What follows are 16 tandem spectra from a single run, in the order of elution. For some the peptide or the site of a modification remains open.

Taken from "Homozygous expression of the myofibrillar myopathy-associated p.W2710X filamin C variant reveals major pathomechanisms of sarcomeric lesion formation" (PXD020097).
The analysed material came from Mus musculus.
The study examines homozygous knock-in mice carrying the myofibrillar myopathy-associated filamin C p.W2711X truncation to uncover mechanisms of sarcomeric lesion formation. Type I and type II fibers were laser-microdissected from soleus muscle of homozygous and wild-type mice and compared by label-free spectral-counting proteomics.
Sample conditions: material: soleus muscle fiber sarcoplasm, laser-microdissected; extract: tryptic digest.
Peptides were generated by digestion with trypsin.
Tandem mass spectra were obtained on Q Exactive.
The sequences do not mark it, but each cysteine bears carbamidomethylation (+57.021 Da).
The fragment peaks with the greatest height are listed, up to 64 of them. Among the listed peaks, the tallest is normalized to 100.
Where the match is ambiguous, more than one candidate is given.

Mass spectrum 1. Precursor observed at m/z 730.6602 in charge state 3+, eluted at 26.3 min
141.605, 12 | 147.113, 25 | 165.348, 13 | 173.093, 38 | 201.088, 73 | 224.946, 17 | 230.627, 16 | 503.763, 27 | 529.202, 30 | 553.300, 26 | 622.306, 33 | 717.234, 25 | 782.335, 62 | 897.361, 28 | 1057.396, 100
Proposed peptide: AELKDKGEYVCDCGTDTTK (90%)
Identified fragments: 147.113 is y1, 173.093 is a2, 201.088 is b2, 529.202 is y9++, 622.306 is y6, 782.335 is y7, 897.361 is y8, 1057.396 is y9

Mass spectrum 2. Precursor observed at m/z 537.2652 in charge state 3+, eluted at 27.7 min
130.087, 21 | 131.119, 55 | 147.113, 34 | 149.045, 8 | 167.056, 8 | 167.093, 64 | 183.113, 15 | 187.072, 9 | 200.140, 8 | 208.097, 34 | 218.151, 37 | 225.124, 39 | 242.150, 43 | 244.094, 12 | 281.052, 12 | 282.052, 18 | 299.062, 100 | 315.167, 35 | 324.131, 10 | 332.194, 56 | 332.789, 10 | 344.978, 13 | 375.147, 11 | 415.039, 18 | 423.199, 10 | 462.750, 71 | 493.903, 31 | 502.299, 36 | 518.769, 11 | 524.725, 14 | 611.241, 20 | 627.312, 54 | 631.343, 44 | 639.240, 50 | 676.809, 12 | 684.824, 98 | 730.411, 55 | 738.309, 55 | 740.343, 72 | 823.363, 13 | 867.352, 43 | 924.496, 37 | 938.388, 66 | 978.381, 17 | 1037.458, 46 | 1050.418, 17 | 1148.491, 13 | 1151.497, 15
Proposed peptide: no confident match

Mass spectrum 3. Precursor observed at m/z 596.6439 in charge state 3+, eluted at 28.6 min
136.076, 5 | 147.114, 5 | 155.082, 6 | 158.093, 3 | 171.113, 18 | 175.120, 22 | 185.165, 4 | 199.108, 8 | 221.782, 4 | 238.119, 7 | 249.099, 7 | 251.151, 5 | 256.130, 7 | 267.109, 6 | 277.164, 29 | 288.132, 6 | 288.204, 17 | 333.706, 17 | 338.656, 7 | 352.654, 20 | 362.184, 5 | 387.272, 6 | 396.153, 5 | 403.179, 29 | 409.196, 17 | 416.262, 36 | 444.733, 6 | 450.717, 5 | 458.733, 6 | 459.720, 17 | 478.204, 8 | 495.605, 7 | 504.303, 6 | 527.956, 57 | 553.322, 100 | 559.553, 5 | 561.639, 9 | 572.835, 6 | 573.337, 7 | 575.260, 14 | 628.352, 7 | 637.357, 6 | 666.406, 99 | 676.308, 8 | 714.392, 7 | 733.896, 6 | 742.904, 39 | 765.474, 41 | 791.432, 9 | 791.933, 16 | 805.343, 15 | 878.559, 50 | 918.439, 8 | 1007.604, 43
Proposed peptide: none found

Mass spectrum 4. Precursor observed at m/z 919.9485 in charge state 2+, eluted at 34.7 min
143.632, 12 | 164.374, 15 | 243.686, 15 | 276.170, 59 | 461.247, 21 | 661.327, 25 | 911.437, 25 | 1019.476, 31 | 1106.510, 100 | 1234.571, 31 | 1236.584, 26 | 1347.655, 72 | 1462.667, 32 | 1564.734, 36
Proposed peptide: FKTDLQSTEQEAGGTAR (99%)
Identified fragments: 276.170 is b2, 461.247 is y5, 661.327 is y7, 911.437 is prec-NH3++, 1019.476 is y10, 1106.510 is y11, 1234.571 is y12, 1347.655 is y13, 1462.667 is y14

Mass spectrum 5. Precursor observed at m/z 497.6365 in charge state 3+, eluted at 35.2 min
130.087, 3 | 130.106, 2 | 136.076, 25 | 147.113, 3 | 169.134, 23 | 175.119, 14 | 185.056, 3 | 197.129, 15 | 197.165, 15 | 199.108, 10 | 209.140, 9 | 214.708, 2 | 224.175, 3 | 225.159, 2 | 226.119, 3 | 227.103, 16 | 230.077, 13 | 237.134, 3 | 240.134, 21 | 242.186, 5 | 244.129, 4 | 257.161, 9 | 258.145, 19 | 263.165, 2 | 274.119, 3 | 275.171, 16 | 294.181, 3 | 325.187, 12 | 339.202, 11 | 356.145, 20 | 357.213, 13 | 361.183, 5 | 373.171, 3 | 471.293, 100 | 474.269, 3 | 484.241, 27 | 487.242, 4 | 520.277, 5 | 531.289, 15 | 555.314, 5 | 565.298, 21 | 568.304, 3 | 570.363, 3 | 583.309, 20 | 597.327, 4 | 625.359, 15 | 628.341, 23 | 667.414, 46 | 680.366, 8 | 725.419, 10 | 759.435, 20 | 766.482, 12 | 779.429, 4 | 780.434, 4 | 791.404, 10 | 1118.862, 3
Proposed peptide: KIPEEKVPVPVQK (99%)
Identified fragments: 130.087 is y1-NH3, 147.113 is y1, 224.175 is b2-H2O, 225.159 is b2-NH3, 242.186 is b2, 257.161 is y2-H2O, 258.145 is y2-NH3, 275.171 is y2, 294.181 is internal-PVP, 325.187 is internal-PVQ, 356.145 is internal-PEE, 357.213 is y3-NH3, 471.293 is y4, 484.241 is internal-PEEK, 570.363 is y5, 583.309 is internal-PEEKV, 597.327 is b5, 625.359 is y11++, 667.414 is y6, 680.366 is internal-PEEKVP, 725.419 is b6, 766.482 is y7

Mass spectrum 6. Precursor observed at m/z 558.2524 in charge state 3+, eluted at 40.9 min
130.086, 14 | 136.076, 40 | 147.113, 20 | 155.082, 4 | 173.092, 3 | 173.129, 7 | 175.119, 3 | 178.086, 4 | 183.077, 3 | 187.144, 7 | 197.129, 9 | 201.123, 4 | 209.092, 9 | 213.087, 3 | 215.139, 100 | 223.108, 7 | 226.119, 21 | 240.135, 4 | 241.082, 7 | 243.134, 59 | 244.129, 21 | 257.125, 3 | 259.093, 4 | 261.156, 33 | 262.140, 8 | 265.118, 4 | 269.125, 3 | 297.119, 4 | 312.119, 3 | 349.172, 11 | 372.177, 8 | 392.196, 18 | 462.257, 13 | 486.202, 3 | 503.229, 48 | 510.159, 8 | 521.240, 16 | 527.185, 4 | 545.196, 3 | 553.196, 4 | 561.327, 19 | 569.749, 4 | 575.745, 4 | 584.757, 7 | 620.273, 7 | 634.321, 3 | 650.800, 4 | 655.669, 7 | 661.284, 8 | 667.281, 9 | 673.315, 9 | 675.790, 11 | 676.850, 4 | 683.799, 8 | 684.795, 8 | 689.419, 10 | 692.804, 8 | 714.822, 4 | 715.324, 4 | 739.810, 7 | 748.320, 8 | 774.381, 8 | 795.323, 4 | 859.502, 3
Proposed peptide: unknown

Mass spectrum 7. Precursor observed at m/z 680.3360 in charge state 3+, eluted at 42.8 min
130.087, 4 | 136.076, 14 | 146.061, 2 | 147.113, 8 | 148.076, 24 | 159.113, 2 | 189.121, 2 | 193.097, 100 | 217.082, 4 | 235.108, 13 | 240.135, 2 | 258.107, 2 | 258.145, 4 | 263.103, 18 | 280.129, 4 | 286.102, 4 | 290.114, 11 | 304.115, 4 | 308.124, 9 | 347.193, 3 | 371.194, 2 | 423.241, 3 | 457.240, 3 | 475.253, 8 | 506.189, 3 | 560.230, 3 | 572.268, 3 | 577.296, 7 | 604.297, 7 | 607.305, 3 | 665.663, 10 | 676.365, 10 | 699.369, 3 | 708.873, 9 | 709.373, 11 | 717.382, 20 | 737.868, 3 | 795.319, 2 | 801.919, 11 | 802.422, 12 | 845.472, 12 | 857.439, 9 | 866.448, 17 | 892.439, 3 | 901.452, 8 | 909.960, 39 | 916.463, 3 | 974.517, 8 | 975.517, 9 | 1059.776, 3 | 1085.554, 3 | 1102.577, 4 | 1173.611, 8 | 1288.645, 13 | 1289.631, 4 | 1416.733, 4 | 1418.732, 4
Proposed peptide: not identified

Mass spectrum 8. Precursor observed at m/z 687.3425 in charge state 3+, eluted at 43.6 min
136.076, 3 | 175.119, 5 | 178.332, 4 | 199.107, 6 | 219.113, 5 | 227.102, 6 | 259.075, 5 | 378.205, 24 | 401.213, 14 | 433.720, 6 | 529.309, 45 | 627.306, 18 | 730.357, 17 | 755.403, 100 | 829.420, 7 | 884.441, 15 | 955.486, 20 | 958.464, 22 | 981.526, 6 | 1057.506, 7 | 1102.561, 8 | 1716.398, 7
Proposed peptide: CKVNVEVEFAEPEPERK (90%)
Identified fragments: 199.107 is internal-EP-CO, 219.113 is internal-FA, 227.102 is internal-EP, 378.205 is y6++, 433.720 is y7-H2O++, 529.309 is y4, 730.357 is b6, 755.403 is y6, 829.420 is b7, 884.441 is y7, 955.486 is y8, 958.464 is b8, 1102.561 is y9

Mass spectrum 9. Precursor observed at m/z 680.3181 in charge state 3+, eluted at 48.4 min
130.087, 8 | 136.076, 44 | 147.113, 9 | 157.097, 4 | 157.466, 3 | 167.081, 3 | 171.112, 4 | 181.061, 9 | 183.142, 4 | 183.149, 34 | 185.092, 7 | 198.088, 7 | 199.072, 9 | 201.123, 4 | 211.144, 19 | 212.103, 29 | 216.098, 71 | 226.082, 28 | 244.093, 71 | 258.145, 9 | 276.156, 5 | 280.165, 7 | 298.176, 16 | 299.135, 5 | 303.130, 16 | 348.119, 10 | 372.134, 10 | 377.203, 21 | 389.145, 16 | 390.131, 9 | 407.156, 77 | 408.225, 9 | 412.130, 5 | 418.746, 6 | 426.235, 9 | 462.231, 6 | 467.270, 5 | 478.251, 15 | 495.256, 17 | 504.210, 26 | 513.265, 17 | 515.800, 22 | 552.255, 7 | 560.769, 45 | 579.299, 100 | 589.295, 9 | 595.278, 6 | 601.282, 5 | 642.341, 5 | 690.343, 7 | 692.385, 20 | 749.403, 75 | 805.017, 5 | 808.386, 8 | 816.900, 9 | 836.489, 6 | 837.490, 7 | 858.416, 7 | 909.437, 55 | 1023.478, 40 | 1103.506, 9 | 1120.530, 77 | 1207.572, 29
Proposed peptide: NEYPLSQSPNCGITTTEK (99%)
Identified fragments: 130.087 is y1-NH3, 136.076 is Y immonium, 147.113 is y1, 157.097 is internal-SP-CO, 167.081 is internal-SP-H2O, 171.112 is internal-GI, 183.149 is internal-PL-CO, 185.092 is internal-SP, 201.123 is internal-LS, 211.144 is internal-PL, 212.103 is internal-PN, 216.098 is a2, 226.082 is b2-H2O, 244.093 is b2, 258.145 is y2-H2O, 276.156 is y2, 280.165 is internal-PLS-H2O, 298.176 is internal-PLS, 299.135 is internal-SPN, 303.130 is internal-SQS, 372.134 is internal-PNC, 377.203 is y3, 389.145 is b3-H2O, 390.131 is b3-NH3, 407.156 is b3, 426.235 is internal-PLSQ, 478.251 is y4, 504.210 is b4, 513.265 is internal-PLSQS, 552.255 is y10-NH3++, 560.769 is y10++, 579.299 is y5, 595.278 is y11-H2O++, 692.385 is y6, 749.403 is y7, 808.386 is y15-NH3++, 816.900 is y15++, 909.437 is y8, 1023.478 is y9, 1103.506 is y10-NH3, 1120.530 is y10, 1207.572 is y11

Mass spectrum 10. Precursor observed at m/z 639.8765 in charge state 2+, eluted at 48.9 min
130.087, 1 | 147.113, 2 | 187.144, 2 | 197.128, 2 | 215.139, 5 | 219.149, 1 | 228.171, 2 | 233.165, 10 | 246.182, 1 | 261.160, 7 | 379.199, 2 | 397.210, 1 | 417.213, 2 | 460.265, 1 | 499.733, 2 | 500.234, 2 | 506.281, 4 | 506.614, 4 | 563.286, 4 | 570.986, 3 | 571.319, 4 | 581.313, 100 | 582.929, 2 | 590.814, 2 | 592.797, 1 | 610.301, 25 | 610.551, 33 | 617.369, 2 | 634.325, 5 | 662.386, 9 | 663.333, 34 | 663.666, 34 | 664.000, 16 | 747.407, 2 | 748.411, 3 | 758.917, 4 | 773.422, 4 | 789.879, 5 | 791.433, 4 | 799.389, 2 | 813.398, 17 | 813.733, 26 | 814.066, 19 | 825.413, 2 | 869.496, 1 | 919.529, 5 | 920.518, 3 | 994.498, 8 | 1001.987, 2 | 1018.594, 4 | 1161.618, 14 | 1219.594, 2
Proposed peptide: LFVKEPATFVK (90%)
Identified fragments: 130.087 is y1-NH3, 147.113 is y1, 228.171 is y2-H2O, 233.165 is a2, 246.182 is y2, 261.160 is b2, 460.265 is y8++, 617.369 is b5, 662.386 is y6, 773.422 is y7-H2O, 791.433 is y7, 919.529 is y8, 1018.594 is y9

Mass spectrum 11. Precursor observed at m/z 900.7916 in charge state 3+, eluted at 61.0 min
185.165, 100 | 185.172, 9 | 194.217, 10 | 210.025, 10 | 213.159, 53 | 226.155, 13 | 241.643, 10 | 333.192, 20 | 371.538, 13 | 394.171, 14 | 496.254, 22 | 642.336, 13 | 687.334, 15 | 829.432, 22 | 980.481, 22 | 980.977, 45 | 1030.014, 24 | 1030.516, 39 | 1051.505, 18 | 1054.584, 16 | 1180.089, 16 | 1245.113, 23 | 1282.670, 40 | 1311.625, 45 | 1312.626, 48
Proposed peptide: LVEGGSVVFECQIGGNPKPHVYWK (90%)
Identified fragments: 185.165 is a2, 213.159 is b2, 226.155 is internal-PK, 333.192 is y2, 496.254 is y3, 829.432 is y6, 980.481 is y16++, 980.977 is y16++ M+1, 1030.014 is y17++, 1030.516 is y17++ M+1, 1054.584 is y8, 1180.089 is y21++, 1282.670 is y11

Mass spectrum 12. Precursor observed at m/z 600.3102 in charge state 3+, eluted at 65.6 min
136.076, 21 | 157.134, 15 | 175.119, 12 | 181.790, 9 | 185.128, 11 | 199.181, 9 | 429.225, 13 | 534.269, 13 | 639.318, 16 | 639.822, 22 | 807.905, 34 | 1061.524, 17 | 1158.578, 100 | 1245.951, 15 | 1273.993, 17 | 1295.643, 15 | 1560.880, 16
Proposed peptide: LAYGVHPVEVAEEVMR (90%)
Identified fragments: 136.076 is Y immonium, 157.134 is a2, 175.119 is y1, 185.128 is b2, 534.269 is y4, 639.318 is y11-H2O++, 639.822 is y11-H2O++ M+1, 807.905 is y14++, 1061.524 is y9, 1158.578 is y10, 1295.643 is y11

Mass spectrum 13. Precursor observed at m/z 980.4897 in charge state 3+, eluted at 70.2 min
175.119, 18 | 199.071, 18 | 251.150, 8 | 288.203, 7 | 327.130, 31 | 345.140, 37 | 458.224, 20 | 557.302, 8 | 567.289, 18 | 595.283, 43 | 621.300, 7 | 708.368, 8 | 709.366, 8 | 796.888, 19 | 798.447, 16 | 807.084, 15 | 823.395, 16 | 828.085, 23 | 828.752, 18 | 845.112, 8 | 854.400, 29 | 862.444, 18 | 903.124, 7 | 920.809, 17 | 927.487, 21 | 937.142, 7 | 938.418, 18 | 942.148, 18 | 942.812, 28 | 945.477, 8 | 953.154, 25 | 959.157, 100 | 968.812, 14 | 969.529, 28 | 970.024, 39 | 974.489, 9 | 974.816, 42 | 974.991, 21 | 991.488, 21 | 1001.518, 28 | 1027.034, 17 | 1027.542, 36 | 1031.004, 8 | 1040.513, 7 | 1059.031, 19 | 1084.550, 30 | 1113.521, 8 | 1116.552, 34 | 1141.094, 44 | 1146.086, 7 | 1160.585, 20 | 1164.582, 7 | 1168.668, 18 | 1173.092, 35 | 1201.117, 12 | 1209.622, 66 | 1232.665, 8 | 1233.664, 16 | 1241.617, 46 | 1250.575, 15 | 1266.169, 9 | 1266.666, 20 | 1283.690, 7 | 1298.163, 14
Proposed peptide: DTQLHLDDALRGQEDLKEQLAM(+15.99)VER (99%)
Identified fragments: 175.119 is y1, 199.071 is b2-H2O, 251.150 is internal-LH, 327.130 is b3-H2O, 345.140 is b3, 458.224 is b4, 557.302 is y5-CH4SO, 567.289 is a5, 595.283 is b5, 621.300 is y5, 708.368 is b6, 796.888 is b14++, 798.447 is y7-CH4SO, 823.395 is b7, 854.400 is b15++, 862.444 is y7, 927.487 is y8-CH4SO, 938.418 is b8, 942.148 is y24+++, 959.157 is prec-CH4SO+++, 969.529 is y17-CH4SO++, 970.024 is y17-CH4SO++ M+1, 974.489 is prec-H2O+++, 974.816 is prec-NH3+++, 974.991 is b17++, 991.488 is y8, 1001.518 is y17++, 1027.034 is y18-CH4SO++, 1027.542 is y18-CH4SO++ M+1, 1031.004 is b18-NH3++, 1059.031 is y18++, 1084.550 is y19-CH4SO++, 1116.552 is y19++, 1141.094 is y20-CH4SO++, 1164.582 is y20-NH3++, 1168.668 is y10-CH4SO, 1173.092 is y20++, 1209.622 is y21-CH4SO++, 1232.665 is y10, 1241.617 is y21++, 1266.169 is y22-CH4SO++, 1266.666 is y22-CH4SO++ M+1, 1283.690 is y11-CH4SO, 1298.163 is y22++

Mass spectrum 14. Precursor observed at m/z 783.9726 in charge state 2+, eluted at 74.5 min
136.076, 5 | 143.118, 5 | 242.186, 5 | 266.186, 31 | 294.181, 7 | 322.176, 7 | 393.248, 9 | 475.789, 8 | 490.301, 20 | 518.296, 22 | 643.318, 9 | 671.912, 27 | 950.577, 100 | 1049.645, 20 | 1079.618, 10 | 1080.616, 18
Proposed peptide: (-17.03)-QLPPVVPVSKPGPLR (90%)
Identified fragments: 294.181 is a3, 322.176 is b3, 393.248 is internal-PPVV, 475.789 is y9++, 490.301 is a5, 518.296 is b5, 671.912 is y13++, 950.577 is y9, 1049.645 is y10

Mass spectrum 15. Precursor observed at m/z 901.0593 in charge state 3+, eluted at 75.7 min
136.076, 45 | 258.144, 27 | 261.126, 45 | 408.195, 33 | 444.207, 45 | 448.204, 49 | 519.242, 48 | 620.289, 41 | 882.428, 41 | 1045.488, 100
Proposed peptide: IM(+15.99)FINNCSLTDDSEYYVTAGDEK (90%)
Identified fragments: 136.076 is Y immonium, 258.144 is y2-H2O, 261.126 is b2, 408.195 is b3, 448.204 is y4, 519.242 is y5, 620.289 is y6, 882.428 is y8, 1045.488 is y9

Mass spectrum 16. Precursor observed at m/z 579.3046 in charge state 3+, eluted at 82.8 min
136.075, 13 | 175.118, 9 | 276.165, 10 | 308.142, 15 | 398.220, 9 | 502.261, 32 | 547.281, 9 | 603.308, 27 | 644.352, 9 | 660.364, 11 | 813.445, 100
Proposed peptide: SMLSEYIVPLTPETR (90%)
Identified fragments: 136.075 is Y immonium, 175.118 is y1, 276.165 is y2, 398.220 is y7-H2O++, 502.261 is y4, 603.308 is y5, 813.445 is y7